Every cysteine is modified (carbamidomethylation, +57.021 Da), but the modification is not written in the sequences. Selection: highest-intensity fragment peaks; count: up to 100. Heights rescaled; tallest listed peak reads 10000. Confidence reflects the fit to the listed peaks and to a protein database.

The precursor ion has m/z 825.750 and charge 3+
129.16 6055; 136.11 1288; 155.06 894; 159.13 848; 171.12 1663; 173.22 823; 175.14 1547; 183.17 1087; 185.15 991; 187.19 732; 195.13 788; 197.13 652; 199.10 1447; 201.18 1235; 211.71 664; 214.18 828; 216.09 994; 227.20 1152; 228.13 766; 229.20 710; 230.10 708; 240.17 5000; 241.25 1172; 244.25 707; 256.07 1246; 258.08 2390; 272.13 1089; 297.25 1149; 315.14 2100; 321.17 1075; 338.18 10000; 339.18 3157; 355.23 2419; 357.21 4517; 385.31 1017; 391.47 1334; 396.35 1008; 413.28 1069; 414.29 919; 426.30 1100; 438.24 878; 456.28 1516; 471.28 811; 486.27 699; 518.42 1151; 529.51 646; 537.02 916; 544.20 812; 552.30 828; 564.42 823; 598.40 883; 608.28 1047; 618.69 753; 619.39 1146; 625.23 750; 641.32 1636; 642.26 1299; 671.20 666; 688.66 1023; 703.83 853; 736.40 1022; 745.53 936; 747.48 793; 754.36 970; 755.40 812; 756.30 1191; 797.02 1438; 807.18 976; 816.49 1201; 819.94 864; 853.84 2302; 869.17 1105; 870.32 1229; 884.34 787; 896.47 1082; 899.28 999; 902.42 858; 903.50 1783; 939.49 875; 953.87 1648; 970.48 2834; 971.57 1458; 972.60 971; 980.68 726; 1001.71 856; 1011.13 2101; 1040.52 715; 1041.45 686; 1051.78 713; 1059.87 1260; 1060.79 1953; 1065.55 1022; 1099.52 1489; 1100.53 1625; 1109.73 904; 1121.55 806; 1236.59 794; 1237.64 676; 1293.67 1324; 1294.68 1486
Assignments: 175.14 is y1 | 338.18 is y2 | 227.20 is y3^2+ | 641.32 is y5 | 756.30 is y6 | 970.48 is y8 | 1099.52 is y9 | 1236.59 is y10 | 1293.67 is y11 | 703.83 is y12^2+ | 797.02 is y14^2+ | 1109.73 is y20^2+ | 258.08 is b2 | 357.21 is b3 | 456.28 is b4 | 240.17 is b2-H2O | 438.24 is b4-H2O | 552.30 is b5-H2O | 321.17 is y2-NH3 or y5^2+ | 819.94 is precursor-H2O^3+ | 136.11 is Y immonium | 971.57 is y8 isotope | 1237.64 is y10 isotope
Potential peptides:
  EKVVNTVLADLGHETLDTSDYR (99%)
Chemical formula: C106H171N29O39
Monoisotopic mass: 2474.2289 Da
Bond coverage: 14 of 21
From protein: S-adenosylmethionine synthase (metK, A0QWT3)
Position in protein: 217-238
Taxon: Mycolicibacterium smegmatis
Order not shown by the fragments: E1-K2, N5-L8, A9-D10, T15-L16, T18-S19

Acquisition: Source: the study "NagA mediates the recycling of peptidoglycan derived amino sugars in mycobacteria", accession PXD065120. Sample from Mycolicibacterium smegmatis. Protease used: trypsin. The data come from Orbitrap Fusion. MS2 resolution: low (0.5 m/z tolerance).